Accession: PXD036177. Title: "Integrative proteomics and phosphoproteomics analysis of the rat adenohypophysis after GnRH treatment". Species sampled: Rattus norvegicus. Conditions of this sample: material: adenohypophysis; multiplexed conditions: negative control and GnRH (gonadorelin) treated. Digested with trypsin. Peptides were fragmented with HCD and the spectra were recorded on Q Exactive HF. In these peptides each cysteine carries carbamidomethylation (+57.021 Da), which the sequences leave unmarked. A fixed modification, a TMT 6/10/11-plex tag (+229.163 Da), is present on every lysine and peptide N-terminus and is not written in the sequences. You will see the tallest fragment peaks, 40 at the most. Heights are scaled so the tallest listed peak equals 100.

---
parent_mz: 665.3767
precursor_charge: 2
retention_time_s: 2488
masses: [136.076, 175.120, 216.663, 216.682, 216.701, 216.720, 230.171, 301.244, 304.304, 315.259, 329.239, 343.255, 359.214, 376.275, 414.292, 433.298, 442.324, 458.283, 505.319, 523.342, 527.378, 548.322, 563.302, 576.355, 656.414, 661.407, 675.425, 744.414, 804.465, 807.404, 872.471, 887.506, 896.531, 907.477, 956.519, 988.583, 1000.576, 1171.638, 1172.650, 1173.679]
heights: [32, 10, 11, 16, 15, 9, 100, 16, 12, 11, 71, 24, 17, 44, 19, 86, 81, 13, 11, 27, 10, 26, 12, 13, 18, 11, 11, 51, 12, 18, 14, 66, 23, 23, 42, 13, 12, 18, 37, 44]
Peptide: EVFSDFK
Probability correct: 0.90
PTMs: only the fixed ones
Elemental formula: C57[13C]8H98N10[15N]2O17
Calculated monoisotopic mass: 1328.7382 Da
Explained intensity: 21%
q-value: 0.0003
Precursor neutral mass: 1328.739 Da
Stretches of unproven order: F3-D5
Peak annotations: y(1)+ 376.275 | y(2)+ 523.342 | y(5)+ 872.471 | b(1)+ 359.214 | b(2)+ 458.283 | b(5)+ 807.404 | whole tag 230.171
Probable co-eluting peptide: LALEVAEK (2+), giving b(2)+ 414.292 | y(2)+ 505.319 | b(3)+ 527.378 | y(3)+ 576.355 | b(4)+ 656.414 | y(4)+ 675.425 | y(5)+ 804.465 | y(7)+ 988.583